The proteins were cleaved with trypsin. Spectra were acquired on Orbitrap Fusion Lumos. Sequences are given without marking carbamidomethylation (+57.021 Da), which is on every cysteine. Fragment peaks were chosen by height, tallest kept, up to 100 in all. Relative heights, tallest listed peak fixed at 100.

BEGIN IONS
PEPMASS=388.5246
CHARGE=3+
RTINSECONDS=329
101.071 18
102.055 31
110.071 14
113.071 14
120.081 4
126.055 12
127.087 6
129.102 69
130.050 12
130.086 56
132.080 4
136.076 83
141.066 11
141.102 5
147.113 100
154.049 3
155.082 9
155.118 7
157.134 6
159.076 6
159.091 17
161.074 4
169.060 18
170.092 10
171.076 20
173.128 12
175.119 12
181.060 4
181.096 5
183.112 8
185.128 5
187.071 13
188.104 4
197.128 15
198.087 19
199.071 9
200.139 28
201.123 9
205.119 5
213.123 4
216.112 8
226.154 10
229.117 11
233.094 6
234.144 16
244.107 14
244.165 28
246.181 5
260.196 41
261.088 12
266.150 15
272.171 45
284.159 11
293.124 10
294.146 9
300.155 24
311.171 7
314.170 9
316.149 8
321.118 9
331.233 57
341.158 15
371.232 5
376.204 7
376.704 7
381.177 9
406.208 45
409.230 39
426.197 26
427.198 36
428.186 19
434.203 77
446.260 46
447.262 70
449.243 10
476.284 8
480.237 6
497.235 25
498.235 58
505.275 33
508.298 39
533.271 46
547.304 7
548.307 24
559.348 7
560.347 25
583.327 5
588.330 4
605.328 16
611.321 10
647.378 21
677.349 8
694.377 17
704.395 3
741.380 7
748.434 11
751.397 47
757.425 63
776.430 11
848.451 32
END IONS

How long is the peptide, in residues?
It has 10 residues.

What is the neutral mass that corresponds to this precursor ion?
A neutral mass of 1162.552 Da follows from (m/z − 1.00728) × 3.

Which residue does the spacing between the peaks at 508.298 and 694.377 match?
Gap of 186.079 observed, consistent with residue mass 186.079 for tryptophan (W).

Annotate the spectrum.
* 175.119 = y1
* 272.171 = y2
* 409.230 = y3
* 205.119 = y3^2
* 508.298 = y4
* 694.377 = y5
* 751.397 = y6
* 376.204 = y6^2
* 848.451 = y7
* 187.071 = b2
* 677.349 = y5-NH3
* 169.060 = b2-H2O
* 102.055 = a1
* 159.076 = a2
* 110.071 = H immonium
* 159.091 = W immonium

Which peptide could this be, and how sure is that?
  EGEPGWVHPR - very strong

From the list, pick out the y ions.
y1, y2, y3, y4, y5, y6 and y7.

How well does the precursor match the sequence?
m/z calculated: 388.5246. Resulting error: 0.0 ppm.

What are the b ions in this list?
b2.

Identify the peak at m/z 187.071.
The ion b2 gives the peak at m/z 187.071; it corresponds to the first 2 residues (EG), charge 1+.